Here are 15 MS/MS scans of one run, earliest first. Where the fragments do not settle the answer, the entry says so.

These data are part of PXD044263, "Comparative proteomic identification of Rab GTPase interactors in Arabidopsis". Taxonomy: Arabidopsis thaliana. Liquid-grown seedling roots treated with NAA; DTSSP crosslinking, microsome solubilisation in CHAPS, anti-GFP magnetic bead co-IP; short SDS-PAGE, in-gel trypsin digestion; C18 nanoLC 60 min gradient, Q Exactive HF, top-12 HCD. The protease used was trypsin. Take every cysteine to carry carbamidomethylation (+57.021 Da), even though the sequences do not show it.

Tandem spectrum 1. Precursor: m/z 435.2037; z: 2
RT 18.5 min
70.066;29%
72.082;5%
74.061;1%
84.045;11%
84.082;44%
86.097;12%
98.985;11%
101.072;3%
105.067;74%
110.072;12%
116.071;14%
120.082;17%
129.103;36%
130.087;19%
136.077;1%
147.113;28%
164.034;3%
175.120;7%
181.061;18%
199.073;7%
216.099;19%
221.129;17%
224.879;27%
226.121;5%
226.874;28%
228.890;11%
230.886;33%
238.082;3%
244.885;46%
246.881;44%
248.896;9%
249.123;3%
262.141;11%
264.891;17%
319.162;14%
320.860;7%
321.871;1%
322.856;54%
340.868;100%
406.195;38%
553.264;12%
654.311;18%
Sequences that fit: {"SQTFSGDK": "99%"}
Precursor error: +0.2 ppm
Bond coverage: 6 of 7
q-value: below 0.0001
Measured neutral mass: 868.393 Da
Order not shown by the fragments: S1-Q2
Fragment assignments:
70.066;29% = none
72.082;5% = none
74.061;1% = imm. T
84.045;11% = imm. Q-NH3
84.082;44% = imm. K-NH3
86.097;12% = none
98.985;11% = none
101.072;3% = imm. Q
105.067;74% = none
110.072;12% = none
116.071;14% = none
120.082;17% = imm. F
129.103;36% = y1-H2O
130.087;19% = y1-NH3
136.077;1% = none
147.113;28% = y1
164.034;3% = none
175.120;7% = none
181.061;18% = none
199.073;7% = b2-NH3
216.099;19% = b2
221.129;17% = none
224.879;27% = none
226.121;5% = none
226.874;28% = none
228.890;11% = none
230.886;33% = none
238.082;3% = none
244.885;46% = none
246.881;44% = none
248.896;9% = none
249.123;3% = none
262.141;11% = y2
264.891;17% = none
319.162;14% = y3
320.860;7% = none
321.871;1% = none
322.856;54% = none
340.868;100% = none
406.195;38% = y4
553.264;12% = y5
654.311;18% = y6

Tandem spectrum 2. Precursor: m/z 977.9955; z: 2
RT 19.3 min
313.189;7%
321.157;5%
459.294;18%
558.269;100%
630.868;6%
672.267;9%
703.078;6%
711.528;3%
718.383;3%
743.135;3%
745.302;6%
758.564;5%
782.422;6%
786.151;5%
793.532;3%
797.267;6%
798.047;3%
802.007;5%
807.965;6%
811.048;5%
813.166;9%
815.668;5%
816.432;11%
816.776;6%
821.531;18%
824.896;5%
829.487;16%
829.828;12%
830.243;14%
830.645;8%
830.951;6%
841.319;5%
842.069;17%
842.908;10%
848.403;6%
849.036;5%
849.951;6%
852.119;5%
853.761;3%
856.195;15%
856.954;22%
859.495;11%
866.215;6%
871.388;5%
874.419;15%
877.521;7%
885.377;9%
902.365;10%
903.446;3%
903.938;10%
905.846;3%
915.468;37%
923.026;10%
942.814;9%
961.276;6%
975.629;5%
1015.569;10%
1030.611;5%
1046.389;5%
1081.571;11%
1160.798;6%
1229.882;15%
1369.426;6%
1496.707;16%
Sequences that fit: {"LKEASETDHQSGVNPSKK": "60%", "something unlisted": "40%"}
Measured neutral mass: 1953.976 Da
Fragment assignments:
313.189;7% = none
321.157;5% = none
459.294;18% = y4
558.269;100% = none
630.868;6% = none
672.267;9% = none
703.078;6% = none
711.528;3% = none
718.383;3% = none
743.135;3% = none
745.302;6% = none
758.564;5% = none
782.422;6% = none
786.151;5% = none
793.532;3% = none
797.267;6% = none
798.047;3% = none
802.007;5% = none
807.965;6% = none
811.048;5% = none
813.166;9% = none
815.668;5% = none
816.432;11% = none
816.776;6% = none
821.531;18% = none
824.896;5% = none
829.487;16% = none
829.828;12% = none
830.243;14% = none
830.645;8% = none
830.951;6% = none
841.319;5% = none
842.069;17% = none
842.908;10% = none
848.403;6% = y16-H2O++
849.036;5% = none
849.951;6% = none
852.119;5% = none
853.761;3% = none
856.195;15% = none
856.954;22% = none
859.495;11% = none
866.215;6% = none
871.388;5% = none
874.419;15% = b8
877.521;7% = none
885.377;9% = none
902.365;10% = none
903.446;3% = none
903.938;10% = none
905.846;3% = none
915.468;37% = none
923.026;10% = none
942.814;9% = none
961.276;6% = none
975.629;5% = none
1015.569;10% = none
1030.611;5% = none
1046.389;5% = none
1081.571;11% = y10
1160.798;6% = none
1229.882;15% = none
1369.426;6% = none
1496.707;16% = b14

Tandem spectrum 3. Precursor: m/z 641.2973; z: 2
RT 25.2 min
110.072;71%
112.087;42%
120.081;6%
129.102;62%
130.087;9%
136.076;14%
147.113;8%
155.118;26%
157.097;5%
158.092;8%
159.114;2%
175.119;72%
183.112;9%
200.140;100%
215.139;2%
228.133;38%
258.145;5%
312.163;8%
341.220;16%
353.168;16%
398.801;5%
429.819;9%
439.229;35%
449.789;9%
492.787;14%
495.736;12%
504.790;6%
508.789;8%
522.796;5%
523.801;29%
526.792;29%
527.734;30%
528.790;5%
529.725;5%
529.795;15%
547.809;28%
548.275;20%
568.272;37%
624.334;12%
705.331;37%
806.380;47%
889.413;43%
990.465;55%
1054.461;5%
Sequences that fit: {"NLTM(+15.99)THETYR": "99%"}
Precursor error: -1.5 ppm
Bond coverage: 6 of 9
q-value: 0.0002
Measured neutral mass: 1280.580 Da
Order not shown by the fragments: N1-L2, T3-M4, T8-Y9
Fragment assignments:
110.072;71% = imm. H
112.087;42% = imm. R-NH3
120.081;6% = none
129.102;62% = none
130.087;9% = none
136.076;14% = imm. Y
147.113;8% = none
155.118;26% = none
157.097;5% = none
158.092;8% = y1-NH3
159.114;2% = none
175.119;72% = y1
183.112;9% = none
200.140;100% = a2
215.139;2% = internal LT
228.133;38% = b2
258.145;5% = none
312.163;8% = none
341.220;16% = none
353.168;16% = y5++
398.801;5% = none
429.819;9% = none
439.229;35% = y3
449.789;9% = none
492.787;14% = none
495.736;12% = y8-CH4SO++
504.790;6% = none
508.789;8% = none
522.796;5% = none
523.801;29% = none
526.792;29% = none
527.734;30% = y8++
528.790;5% = none
529.725;5% = none
529.795;15% = none
547.809;28% = none
548.275;20% = none
568.272;37% = y4
624.334;12% = none
705.331;37% = y5
806.380;47% = y6
889.413;43% = y7-CH4SO
990.465;55% = y8-CH4SO
1054.461;5% = y8

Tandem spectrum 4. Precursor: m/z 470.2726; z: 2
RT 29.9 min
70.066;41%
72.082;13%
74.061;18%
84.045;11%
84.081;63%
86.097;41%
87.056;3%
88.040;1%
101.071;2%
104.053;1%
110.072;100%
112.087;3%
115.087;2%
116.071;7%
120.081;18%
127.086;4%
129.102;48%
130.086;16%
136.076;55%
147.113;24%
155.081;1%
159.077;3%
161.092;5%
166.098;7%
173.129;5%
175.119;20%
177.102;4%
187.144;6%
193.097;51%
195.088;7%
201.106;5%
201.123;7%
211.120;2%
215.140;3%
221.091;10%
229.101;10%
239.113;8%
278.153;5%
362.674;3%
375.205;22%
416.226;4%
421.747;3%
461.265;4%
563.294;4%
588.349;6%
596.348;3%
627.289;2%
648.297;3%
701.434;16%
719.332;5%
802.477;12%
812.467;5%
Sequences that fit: {"HTLVSNLR": "95%"}
Precursor error: +0.9 ppm
Bond coverage: 4 of 7
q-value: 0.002
Measured neutral mass: 938.531 Da
Order not shown by the fragments: V4-L7
Fragment assignments:
70.066;41% = none
72.082;13% = imm. V
74.061;18% = imm. T
84.045;11% = none
84.081;63% = none
86.097;41% = imm. L/I
87.056;3% = imm. N
88.040;1% = none
101.071;2% = none
104.053;1% = none
110.072;100% = imm. H
112.087;3% = imm. R-NH3
115.087;2% = none
116.071;7% = none
120.081;18% = none
127.086;4% = none
129.102;48% = none
130.086;16% = none
136.076;55% = none
147.113;24% = none
155.081;1% = none
159.077;3% = none
161.092;5% = none
166.098;7% = none
173.129;5% = none
175.119;20% = y1
177.102;4% = none
187.144;6% = none
193.097;51% = none
195.088;7% = none
201.106;5% = none
201.123;7% = none
211.120;2% = a2
215.140;3% = none
221.091;10% = none
229.101;10% = none
239.113;8% = b2
278.153;5% = none
362.674;3% = none
375.205;22% = none
416.226;4% = none
421.747;3% = none
461.265;4% = precursor-H2O++
563.294;4% = none
588.349;6% = y5
596.348;3% = none
627.289;2% = none
648.297;3% = none
701.434;16% = y6
719.332;5% = none
802.477;12% = y7
812.467;5% = none

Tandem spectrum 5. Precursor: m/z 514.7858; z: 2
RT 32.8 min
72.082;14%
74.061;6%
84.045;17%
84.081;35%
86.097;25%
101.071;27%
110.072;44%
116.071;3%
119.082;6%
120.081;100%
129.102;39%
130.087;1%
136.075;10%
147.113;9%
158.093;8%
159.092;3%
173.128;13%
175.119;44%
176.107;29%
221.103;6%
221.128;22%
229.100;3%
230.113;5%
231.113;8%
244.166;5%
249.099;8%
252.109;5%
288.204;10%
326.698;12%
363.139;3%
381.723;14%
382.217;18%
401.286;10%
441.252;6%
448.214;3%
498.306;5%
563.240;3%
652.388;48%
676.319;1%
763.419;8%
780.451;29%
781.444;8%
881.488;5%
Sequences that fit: {"FTQHNLLR": "99%"}
Precursor error: +0.7 ppm
Bond coverage: 6 of 7
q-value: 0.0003
Measured neutral mass: 1027.557 Da
Order not shown by the fragments: H4-N5
Fragment assignments:
72.082;14% = none
74.061;6% = imm. T
84.045;17% = imm. Q-NH3
84.081;35% = none
86.097;25% = imm. L/I
101.071;27% = imm. Q
110.072;44% = imm. H
116.071;3% = none
119.082;6% = none
120.081;100% = imm. F
129.102;39% = none
130.087;1% = none
136.075;10% = none
147.113;9% = none
158.093;8% = y1-NH3
159.092;3% = none
173.128;13% = none
175.119;44% = y1
176.107;29% = none
221.103;6% = none
221.128;22% = a2
229.100;3% = none
230.113;5% = internal TQ
231.113;8% = b2-H2O
244.166;5% = none
249.099;8% = none
252.109;5% = internal HN
288.204;10% = y2
326.698;12% = y5++
363.139;3% = none
381.723;14% = none
382.217;18% = y6-NH3++
401.286;10% = y3
441.252;6% = y7++
448.214;3% = none
498.306;5% = y4-NH3
563.240;3% = none
652.388;48% = y5
676.319;1% = none
763.419;8% = y6-NH3
780.451;29% = y6
781.444;8% = none
881.488;5% = y7

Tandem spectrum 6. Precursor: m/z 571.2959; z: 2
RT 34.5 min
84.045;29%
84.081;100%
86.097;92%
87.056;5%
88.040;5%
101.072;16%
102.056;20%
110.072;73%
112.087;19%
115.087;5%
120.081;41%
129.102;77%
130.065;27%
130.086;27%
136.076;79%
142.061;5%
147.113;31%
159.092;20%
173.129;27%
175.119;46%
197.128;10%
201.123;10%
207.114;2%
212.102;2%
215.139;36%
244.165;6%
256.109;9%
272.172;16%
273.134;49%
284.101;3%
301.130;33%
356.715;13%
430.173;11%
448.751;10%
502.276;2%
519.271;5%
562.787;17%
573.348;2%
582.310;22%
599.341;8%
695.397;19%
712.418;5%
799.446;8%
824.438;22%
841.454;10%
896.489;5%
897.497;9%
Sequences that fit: {"NWEIGNRPR": "99%"}
Precursor error: -1.4 ppm
Bond coverage: 5 of 8
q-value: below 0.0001
Measured neutral mass: 1140.577 Da
Order not shown by the fragments: N1-W2, G5-R7
Fragment assignments:
84.045;29% = imm. E-H2O
84.081;100% = none
86.097;92% = imm. L/I
87.056;5% = a1
88.040;5% = none
101.072;16% = none
102.056;20% = imm. E
110.072;73% = none
112.087;19% = imm. R-NH3
115.087;5% = none
120.081;41% = none
129.102;77% = none
130.065;27% = none
130.086;27% = none
136.076;79% = none
142.061;5% = none
147.113;31% = none
159.092;20% = imm. W
173.129;27% = none
175.119;46% = y1
197.128;10% = none
201.123;10% = none
207.114;2% = none
212.102;2% = none
215.139;36% = none
244.165;6% = none
256.109;9% = none
272.172;16% = y2
273.134;49% = a2
284.101;3% = b2-NH3
301.130;33% = b2
356.715;13% = y6++
430.173;11% = b3
448.751;10% = none
502.276;2% = none
519.271;5% = none
562.787;17% = precursor-NH3++
573.348;2% = none
582.310;22% = y5-NH3
599.341;8% = y5
695.397;19% = y6-NH3
712.418;5% = y6
799.446;8% = none
824.438;22% = y7-NH3
841.454;10% = none
896.489;5% = none
897.497;9% = none

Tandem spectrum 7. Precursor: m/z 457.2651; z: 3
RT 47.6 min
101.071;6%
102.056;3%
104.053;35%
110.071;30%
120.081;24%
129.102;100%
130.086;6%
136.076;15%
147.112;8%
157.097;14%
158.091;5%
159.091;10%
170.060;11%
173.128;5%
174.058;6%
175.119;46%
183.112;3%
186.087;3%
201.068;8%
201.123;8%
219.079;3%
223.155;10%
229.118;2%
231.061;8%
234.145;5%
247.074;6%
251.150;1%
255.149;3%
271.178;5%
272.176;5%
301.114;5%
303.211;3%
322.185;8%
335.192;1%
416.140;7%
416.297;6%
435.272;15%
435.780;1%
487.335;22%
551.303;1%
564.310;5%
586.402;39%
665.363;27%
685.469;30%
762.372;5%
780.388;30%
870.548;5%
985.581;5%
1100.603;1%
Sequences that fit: {"GVLDDGQVVAIKR": "99%"}
Precursor error: +0.7 ppm
Bond coverage: 10 of 12
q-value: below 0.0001
Measured neutral mass: 1368.773 Da
Order not shown by the fragments: G1-V2, G6-Q7
Fragment assignments:
101.071;6% = imm. Q
102.056;3% = none
104.053;35% = none
110.071;30% = none
120.081;24% = none
129.102;100% = a2
130.086;6% = none
136.076;15% = none
147.112;8% = none
157.097;14% = b2
158.091;5% = y1-NH3
159.091;10% = none
170.060;11% = none
173.128;5% = none
174.058;6% = none
175.119;46% = y1
183.112;3% = none
186.087;3% = internal GQ
201.068;8% = none
201.123;8% = internal LD-CO
219.079;3% = none
223.155;10% = none
229.118;2% = internal LD
231.061;8% = internal DD
234.145;5% = none
247.074;6% = none
251.150;1% = none
255.149;3% = none
271.178;5% = none
272.176;5% = none
301.114;5% = internal DGQ
303.211;3% = y2
322.185;8% = none
335.192;1% = none
416.140;7% = internal DDGQ
416.297;6% = y3
435.272;15% = none
435.780;1% = y8++
487.335;22% = y4
551.303;1% = none
564.310;5% = none
586.402;39% = y5
665.363;27% = none
685.469;30% = y6
762.372;5% = none
780.388;30% = none
870.548;5% = y8
985.581;5% = y9
1100.603;1% = y10
Apparently also in the isolation window: MDTEFLR (2+, m/z 456.22): b2 247.07, y3 435.27, y4 564.31, y5 665.36, y6 780.39

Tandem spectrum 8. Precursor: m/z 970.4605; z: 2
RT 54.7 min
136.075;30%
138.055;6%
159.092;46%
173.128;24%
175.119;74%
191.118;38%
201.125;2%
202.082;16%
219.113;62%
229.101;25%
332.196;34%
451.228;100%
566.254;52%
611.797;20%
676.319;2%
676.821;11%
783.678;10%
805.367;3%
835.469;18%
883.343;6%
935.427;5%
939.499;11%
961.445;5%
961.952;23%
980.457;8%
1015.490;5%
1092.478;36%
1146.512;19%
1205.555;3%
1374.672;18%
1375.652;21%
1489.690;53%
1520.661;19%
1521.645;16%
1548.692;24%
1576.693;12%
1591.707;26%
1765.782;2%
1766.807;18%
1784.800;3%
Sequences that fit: {"AFIAGEEISANRDDFER": "90%"}
Precursor error: -0.4 ppm
Bond coverage: 7 of 16
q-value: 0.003
Measured neutral mass: 1938.906 Da
Order not shown by the fragments: A1-F2, A4-E6, I8-D13, F15-E16
Fragment assignments:
136.075;30% = none
138.055;6% = none
159.092;46% = none
173.128;24% = internal IS-CO
175.119;74% = y1
191.118;38% = a2
201.125;2% = internal IS
202.082;16% = none
219.113;62% = b2
229.101;25% = none
332.196;34% = b3
451.228;100% = y3
566.254;52% = y4
611.797;20% = y10++
676.319;2% = y11++
676.821;11% = none
783.678;10% = none
805.367;3% = none
835.469;18% = none
883.343;6% = none
935.427;5% = none
939.499;11% = none
961.445;5% = precursor-H2O++
961.952;23% = precursor-NH3++
980.457;8% = none
1015.490;5% = none
1092.478;36% = y9-NH3
1146.512;19% = none
1205.555;3% = y10-NH3
1374.672;18% = b13
1375.652;21% = none
1489.690;53% = b14
1520.661;19% = y13-NH3
1521.645;16% = none
1548.692;24% = none
1576.693;12% = none
1591.707;26% = y14-NH3
1765.782;2% = b16
1766.807;18% = none
1784.800;3% = none

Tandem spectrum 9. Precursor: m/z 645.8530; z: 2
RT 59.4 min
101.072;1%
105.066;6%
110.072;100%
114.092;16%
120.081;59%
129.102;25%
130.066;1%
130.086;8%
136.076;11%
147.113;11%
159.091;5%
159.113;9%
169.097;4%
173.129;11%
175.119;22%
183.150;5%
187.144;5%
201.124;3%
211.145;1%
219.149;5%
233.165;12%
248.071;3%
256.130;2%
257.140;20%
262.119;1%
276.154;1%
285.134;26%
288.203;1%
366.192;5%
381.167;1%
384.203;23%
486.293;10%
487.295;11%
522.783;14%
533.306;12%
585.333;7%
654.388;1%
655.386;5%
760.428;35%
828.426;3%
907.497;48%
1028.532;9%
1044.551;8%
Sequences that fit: {"VFHFNLASSIR": "99%"}
Precursor error: +2.6 ppm
Bond coverage: 6 of 10
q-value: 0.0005
Measured neutral mass: 1289.691 Da
Order not shown by the fragments: V1-F2, N5-L6, A7-S9
Fragment assignments:
101.072;1% = none
105.066;6% = none
110.072;100% = imm. H
114.092;16% = none
120.081;59% = imm. F
129.102;25% = none
130.066;1% = none
130.086;8% = none
136.076;11% = none
147.113;11% = none
159.091;5% = none
159.113;9% = none
169.097;4% = none
173.129;11% = internal SI-CO
175.119;22% = y1
183.150;5% = none
187.144;5% = none
201.124;3% = internal SI
211.145;1% = none
219.149;5% = a2
233.165;12% = none
248.071;3% = none
256.130;2% = none
257.140;20% = internal FH-CO
262.119;1% = internal FN
276.154;1% = none
285.134;26% = internal FH
288.203;1% = y2
366.192;5% = b3-H2O
381.167;1% = none
384.203;23% = b3
486.293;10% = none
487.295;11% = none
522.783;14% = y9++
533.306;12% = y5
585.333;7% = none
654.388;1% = none
655.386;5% = none
760.428;35% = y7
828.426;3% = none
907.497;48% = y8
1028.532;9% = none
1044.551;8% = y9

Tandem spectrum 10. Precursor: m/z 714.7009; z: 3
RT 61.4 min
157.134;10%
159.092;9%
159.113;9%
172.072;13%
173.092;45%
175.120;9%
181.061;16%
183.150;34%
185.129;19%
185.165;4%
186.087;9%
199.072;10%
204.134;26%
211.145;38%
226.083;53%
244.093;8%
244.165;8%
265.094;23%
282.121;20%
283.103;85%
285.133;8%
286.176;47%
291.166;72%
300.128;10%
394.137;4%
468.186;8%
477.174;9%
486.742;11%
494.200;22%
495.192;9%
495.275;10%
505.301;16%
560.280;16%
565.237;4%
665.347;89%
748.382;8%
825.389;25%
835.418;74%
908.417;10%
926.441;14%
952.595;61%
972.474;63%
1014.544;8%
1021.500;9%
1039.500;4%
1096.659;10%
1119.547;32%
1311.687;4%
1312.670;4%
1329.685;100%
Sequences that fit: {"ENGQTALVPLFHSQDTISGK": "90%"}
Precursor error: +2.6 ppm
Bond coverage: 9 of 19
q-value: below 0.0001
Measured neutral mass: 2141.081 Da
Order not shown by the fragments: E1-N2, G3-V8, P9-L10, Q14-D15, T16-I17, G19-K20
Fragment assignments:
157.134;10% = internal AL-CO
159.092;9% = none
159.113;9% = none
172.072;13% = internal NG
173.092;45% = internal TA
175.120;9% = none
181.061;16% = none
183.150;34% = internal PL-CO
185.129;19% = internal AL
185.165;4% = none
186.087;9% = internal GQ
199.072;10% = none
204.134;26% = y2
211.145;38% = internal PL
226.083;53% = b2-H2O
244.093;8% = b2
244.165;8% = none
265.094;23% = none
282.121;20% = none
283.103;85% = b3-H2O
285.133;8% = internal FH
286.176;47% = internal TAL
291.166;72% = y3
300.128;10% = none
394.137;4% = none
468.186;8% = internal HSQD
477.174;9% = none
486.742;11% = y9++
494.200;22% = none
495.192;9% = none
495.275;10% = internal PLFH
505.301;16% = y5
560.280;16% = y10++
565.237;4% = none
665.347;89% = y12++
748.382;8% = y7
825.389;25% = none
835.418;74% = y8
908.417;10% = none
926.441;14% = none
952.595;61% = none
972.474;63% = y9
1014.544;8% = none
1021.500;9% = none
1039.500;4% = none
1096.659;10% = none
1119.547;32% = y10
1311.687;4% = y12-H2O
1312.670;4% = y12-NH3
1329.685;100% = y12

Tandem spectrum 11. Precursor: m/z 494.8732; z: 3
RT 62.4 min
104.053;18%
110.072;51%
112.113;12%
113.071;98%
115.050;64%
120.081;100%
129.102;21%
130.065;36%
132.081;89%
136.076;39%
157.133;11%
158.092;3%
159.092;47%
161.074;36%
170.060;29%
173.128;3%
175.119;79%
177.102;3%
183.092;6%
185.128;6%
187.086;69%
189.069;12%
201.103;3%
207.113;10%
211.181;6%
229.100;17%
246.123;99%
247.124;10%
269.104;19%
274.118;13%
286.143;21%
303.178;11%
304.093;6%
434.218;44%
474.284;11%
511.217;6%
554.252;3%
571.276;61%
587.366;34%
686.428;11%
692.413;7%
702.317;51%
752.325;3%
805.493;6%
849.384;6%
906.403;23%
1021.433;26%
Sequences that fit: {"SWGMDGFMHMQR": "99%"}
Precursor error: -1.7 ppm
Bond coverage: 9 of 11
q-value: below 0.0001
Measured neutral mass: 1481.598 Da
Order not shown by the fragments: S1-W2, G3-M4
Fragment assignments:
104.053;18% = imm. M
110.072;51% = imm. H
112.113;12% = none
113.071;98% = none
115.050;64% = none
120.081;100% = imm. F
129.102;21% = none
130.065;36% = none
132.081;89% = none
136.076;39% = none
157.133;11% = none
158.092;3% = y1-NH3
159.092;47% = imm. W
161.074;36% = internal GM-CO
170.060;29% = none
173.128;3% = none
175.119;79% = y1
177.102;3% = none
183.092;6% = none
185.128;6% = none
187.086;69% = none
189.069;12% = internal GM
201.103;3% = none
207.113;10% = none
211.181;6% = none
229.100;17% = none
246.123;99% = a2
247.124;10% = none
269.104;19% = internal MH
274.118;13% = b2
286.143;21% = y4++
303.178;11% = y2
304.093;6% = internal GMD
434.218;44% = y3
474.284;11% = none
511.217;6% = y8++
554.252;3% = y4-NH3
571.276;61% = y4
587.366;34% = none
686.428;11% = none
692.413;7% = none
702.317;51% = y5
752.325;3% = none
805.493;6% = none
849.384;6% = y6
906.403;23% = y7
1021.433;26% = y8

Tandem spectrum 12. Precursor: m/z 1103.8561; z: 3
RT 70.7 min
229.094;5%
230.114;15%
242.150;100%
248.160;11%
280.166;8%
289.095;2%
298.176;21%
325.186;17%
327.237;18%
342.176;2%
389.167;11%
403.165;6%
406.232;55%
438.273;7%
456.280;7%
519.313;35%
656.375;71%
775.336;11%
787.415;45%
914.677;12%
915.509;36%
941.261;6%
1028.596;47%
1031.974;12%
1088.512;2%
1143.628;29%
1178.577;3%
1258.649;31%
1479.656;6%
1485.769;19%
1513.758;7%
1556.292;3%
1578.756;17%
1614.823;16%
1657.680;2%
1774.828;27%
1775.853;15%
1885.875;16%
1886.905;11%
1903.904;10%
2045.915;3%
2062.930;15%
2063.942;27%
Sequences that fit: {"AGLLTTADYNNLCQCENLDDIKMHLSATK": "99%"}
Precursor error: -0.3 ppm
Bond coverage: 16 of 28
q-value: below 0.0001
Measured neutral mass: 3308.546 Da
Order not shown by the fragments: A1-L3, L4-T5, T6-N11, C13-Q14, N17-L18, S26-A27, T28-K29
Fragment assignments:
229.094;5% = internal NN
230.114;15% = none
242.150;100% = b3
248.160;11% = y2
280.166;8% = none
289.095;2% = internal CQ
298.176;21% = none
325.186;17% = none
327.237;18% = none
342.176;2% = internal NNL
389.167;11% = internal TTAD
403.165;6% = none
406.232;55% = y4
438.273;7% = b5-H2O
456.280;7% = b5
519.313;35% = y5
656.375;71% = y6
775.336;11% = none
787.415;45% = y7
914.677;12% = none
915.509;36% = y8
941.261;6% = none
1028.596;47% = y9
1031.974;12% = y17++
1088.512;2% = y18++
1143.628;29% = y10
1178.577;3% = none
1258.649;31% = y11
1479.656;6% = none
1485.769;19% = y13
1513.758;7% = none
1556.292;3% = none
1578.756;17% = none
1614.823;16% = y14
1657.680;2% = none
1774.828;27% = y15
1775.853;15% = none
1885.875;16% = y16-NH3
1886.905;11% = none
1903.904;10% = none
2045.915;3% = y17-NH3
2062.930;15% = y17
2063.942;27% = y17 isotope

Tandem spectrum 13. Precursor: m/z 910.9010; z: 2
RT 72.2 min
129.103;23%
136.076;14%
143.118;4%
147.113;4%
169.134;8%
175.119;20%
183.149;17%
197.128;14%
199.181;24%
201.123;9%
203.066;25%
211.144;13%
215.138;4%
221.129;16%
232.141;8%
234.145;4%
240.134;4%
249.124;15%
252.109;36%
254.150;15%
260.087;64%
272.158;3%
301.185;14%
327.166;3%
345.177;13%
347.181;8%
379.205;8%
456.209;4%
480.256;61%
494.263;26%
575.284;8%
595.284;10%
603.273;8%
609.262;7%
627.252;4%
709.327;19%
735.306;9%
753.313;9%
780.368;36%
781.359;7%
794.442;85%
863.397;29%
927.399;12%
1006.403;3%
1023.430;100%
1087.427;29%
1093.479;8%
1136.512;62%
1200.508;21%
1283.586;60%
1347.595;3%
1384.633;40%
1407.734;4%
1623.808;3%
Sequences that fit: {"SDGLTFLCM(+15.99)ANDTFGR": "99%"}
Precursor error: +0.3 ppm
Bond coverage: 13 of 15
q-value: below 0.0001
Measured neutral mass: 1819.787 Da
Order not shown by the fragments: S1-D2, L4-T5
Fragment assignments:
129.103;23% = none
136.076;14% = none
143.118;4% = none
147.113;4% = none
169.134;8% = none
175.119;20% = y1
183.149;17% = none
197.128;14% = internal LT-H2O
199.181;24% = none
201.123;9% = none
203.066;25% = b2
211.144;13% = none
215.138;4% = internal LT
221.129;16% = internal TF-CO
232.141;8% = y2
234.145;4% = none
240.134;4% = none
249.124;15% = internal TF
252.109;36% = none
254.150;15% = internal GLT-H2O
260.087;64% = b3
272.158;3% = internal GLT
301.185;14% = none
327.166;3% = none
345.177;13% = none
347.181;8% = none
379.205;8% = y3
456.209;4% = b5-H2O
480.256;61% = y4
494.263;26% = none
575.284;8% = none
595.284;10% = y5
603.273;8% = b6-H2O
609.262;7% = none
627.252;4% = none
709.327;19% = y6
735.306;9% = none
753.313;9% = none
780.368;36% = y7
781.359;7% = y13++
794.442;85% = none
863.397;29% = y8-CH4SO
927.399;12% = y8
1006.403;3% = none
1023.430;100% = b9-H2O
1087.427;29% = y9
1093.479;8% = none
1136.512;62% = y10-CH4SO
1200.508;21% = y10
1283.586;60% = y11-CH4SO
1347.595;3% = y11
1384.633;40% = y12-CH4SO
1407.734;4% = none
1623.808;3% = none

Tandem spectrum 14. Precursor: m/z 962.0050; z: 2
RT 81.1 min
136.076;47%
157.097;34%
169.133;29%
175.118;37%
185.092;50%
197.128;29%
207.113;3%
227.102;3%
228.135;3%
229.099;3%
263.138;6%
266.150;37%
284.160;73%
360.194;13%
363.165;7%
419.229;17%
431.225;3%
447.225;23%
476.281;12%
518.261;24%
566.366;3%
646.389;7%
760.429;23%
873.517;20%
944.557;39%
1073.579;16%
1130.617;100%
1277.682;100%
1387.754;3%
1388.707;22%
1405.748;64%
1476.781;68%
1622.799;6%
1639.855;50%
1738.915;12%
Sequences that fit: {"SPVYAQFGEALNGLSTIR": "99%"}
Precursor error: +2.9 ppm
Bond coverage: 13 of 17
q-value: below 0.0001
Measured neutral mass: 1921.995 Da
Order not shown by the fragments: S1-P2, G13-L14, S15-I17
Fragment assignments:
136.076;47% = imm. Y
157.097;34% = a2
169.133;29% = internal PV-CO
175.118;37% = y1
185.092;50% = b2
197.128;29% = internal PV
207.113;3% = none
227.102;3% = none
228.135;3% = internal LN
229.099;3% = none
263.138;6% = internal VY
266.150;37% = b3-H2O
284.160;73% = b3
360.194;13% = internal PVY
363.165;7% = internal YAQ
419.229;17% = a4
431.225;3% = none
447.225;23% = b4
476.281;12% = y4
518.261;24% = b5
566.366;3% = none
646.389;7% = y6
760.429;23% = y7
873.517;20% = y8
944.557;39% = y9
1073.579;16% = y10
1130.617;100% = y11
1277.682;100% = y12
1387.754;3% = y13-H2O
1388.707;22% = y13-NH3
1405.748;64% = y13
1476.781;68% = y14
1622.799;6% = y15-NH3
1639.855;50% = y15
1738.915;12% = y16

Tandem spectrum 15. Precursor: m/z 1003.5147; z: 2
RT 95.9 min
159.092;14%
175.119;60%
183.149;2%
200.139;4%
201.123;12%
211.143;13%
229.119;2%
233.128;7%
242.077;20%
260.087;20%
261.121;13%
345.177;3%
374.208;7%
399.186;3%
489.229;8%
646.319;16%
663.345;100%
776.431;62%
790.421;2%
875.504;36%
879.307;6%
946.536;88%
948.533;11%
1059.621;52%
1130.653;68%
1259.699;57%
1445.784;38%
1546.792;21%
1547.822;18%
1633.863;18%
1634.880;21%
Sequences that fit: {"GSDLSTWEAIAVLPYLDR": "99%"}
Precursor error: -0.4 ppm
Bond coverage: 11 of 17
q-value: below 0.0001
Measured neutral mass: 2005.015 Da
Order not shown by the fragments: G1-D3, S5-T6, P14-D17
Fragment assignments:
159.092;14% = imm. W
175.119;60% = y1
183.149;2% = internal LP-CO
200.139;4% = none
201.123;12% = internal LS
211.143;13% = internal LP
229.119;2% = internal DL
233.128;7% = internal PY-CO
242.077;20% = b3-H2O
260.087;20% = b3
261.121;13% = internal PY
345.177;3% = none
374.208;7% = internal LPY
399.186;3% = none
489.229;8% = none
646.319;16% = y5-NH3
663.345;100% = y5
776.431;62% = y6
790.421;2% = none
875.504;36% = y7
879.307;6% = none
946.536;88% = y8
948.533;11% = none
1059.621;52% = y9
1130.653;68% = y10
1259.699;57% = y11
1445.784;38% = y12
1546.792;21% = none
1547.822;18% = none
1633.863;18% = y14
1634.880;21% = none